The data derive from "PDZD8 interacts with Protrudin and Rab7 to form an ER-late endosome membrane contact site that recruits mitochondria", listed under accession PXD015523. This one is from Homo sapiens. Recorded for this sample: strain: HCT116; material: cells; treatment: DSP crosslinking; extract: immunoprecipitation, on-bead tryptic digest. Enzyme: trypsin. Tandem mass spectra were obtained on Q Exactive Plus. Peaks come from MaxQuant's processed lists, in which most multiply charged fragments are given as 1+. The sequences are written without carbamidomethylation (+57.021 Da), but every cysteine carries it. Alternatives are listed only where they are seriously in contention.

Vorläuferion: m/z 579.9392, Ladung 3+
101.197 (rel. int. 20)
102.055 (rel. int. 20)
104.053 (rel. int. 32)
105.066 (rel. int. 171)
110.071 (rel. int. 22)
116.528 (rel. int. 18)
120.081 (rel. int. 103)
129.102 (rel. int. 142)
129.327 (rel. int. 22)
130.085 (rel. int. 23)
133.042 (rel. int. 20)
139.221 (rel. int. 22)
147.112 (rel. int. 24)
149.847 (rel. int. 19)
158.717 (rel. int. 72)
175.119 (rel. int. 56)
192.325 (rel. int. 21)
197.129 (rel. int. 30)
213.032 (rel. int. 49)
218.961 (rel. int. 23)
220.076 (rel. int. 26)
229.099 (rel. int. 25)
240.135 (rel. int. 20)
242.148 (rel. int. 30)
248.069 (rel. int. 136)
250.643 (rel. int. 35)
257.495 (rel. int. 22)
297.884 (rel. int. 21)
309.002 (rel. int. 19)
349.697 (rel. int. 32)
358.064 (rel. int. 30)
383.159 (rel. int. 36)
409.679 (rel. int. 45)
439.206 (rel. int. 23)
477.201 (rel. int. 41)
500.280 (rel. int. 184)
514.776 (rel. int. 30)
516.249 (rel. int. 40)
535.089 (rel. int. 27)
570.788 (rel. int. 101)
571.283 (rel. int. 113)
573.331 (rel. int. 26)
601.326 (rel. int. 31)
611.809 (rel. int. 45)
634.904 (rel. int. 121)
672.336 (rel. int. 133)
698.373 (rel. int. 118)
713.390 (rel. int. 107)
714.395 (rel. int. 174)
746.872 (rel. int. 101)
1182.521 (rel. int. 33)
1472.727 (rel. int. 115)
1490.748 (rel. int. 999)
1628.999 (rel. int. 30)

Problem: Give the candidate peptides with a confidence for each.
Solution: SCFSRPSMSPTPLDR
Certainty: 0.99

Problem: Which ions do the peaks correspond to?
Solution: 104.05: immonium M; 120.08: immonium F; 133.04: immonium C(cam); 175.12: y1; 220.08: a2; 248.07: b2; 250.64: y4++; 349.70: y6++; 477.20: b8++; 500.28: y4; 601.33: y5; 672.34: y12++; 698.37: y6; 1472.73: y13-H2O; 1490.75: y13